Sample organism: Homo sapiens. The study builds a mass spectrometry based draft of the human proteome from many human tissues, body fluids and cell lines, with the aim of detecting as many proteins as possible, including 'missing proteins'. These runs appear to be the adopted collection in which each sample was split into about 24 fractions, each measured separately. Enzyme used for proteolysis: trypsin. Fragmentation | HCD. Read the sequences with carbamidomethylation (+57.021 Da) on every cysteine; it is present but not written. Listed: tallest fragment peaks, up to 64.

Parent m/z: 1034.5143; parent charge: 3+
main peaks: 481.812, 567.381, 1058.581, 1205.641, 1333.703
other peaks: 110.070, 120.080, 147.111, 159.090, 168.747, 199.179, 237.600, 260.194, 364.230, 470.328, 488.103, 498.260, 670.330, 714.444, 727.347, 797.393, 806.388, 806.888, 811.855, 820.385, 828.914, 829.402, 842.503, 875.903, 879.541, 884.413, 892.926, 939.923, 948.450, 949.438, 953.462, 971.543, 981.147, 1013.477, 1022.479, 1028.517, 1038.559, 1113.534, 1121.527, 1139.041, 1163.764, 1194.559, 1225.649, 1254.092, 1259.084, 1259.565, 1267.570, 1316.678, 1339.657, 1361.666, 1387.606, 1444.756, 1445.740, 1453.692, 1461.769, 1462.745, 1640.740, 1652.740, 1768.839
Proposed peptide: ILHGFKDQVGEDNWQQFSEQFPPLLK picked at isotope +1 (confidence 90%)
Mods: none
Chemical formula: C144H210N36O41
Calculated monoisotopic mass: 3099.5454 Da
Matched intensity: 67%
Bonds covered: 15 of 25
Protein's organism: Homo sapiens
Identified fragments: 110.070 (immonium H), 120.080 (immonium F), 147.111 (y1), 159.090 (immonium W), 199.179 (a2), 260.194 (y2), 364.230 (b3), 470.328 (y4), 567.381 (y5), 670.330 (b12^2+), 714.444 (y6), 727.347 (b13^2+), 820.385 (b14^2+), 842.503 (y7), 875.903 (b15-17^2+), 884.413 (b15^2+), 939.923 (b16-17^2+), 948.450 (b16^2+), 971.543 (y8), 1013.477 (b17-17^2+), 1028.517 (precursor-17^3+), 1038.559 (b9), 1058.581 (y9), 1194.559 (y20-17^2+), 1205.641 (y10), 1267.570 (b21^2+), 1316.678 (y11-17), 1333.703 (y11), 1339.657 (b12), 1453.692 (b13), 1461.769 (y12)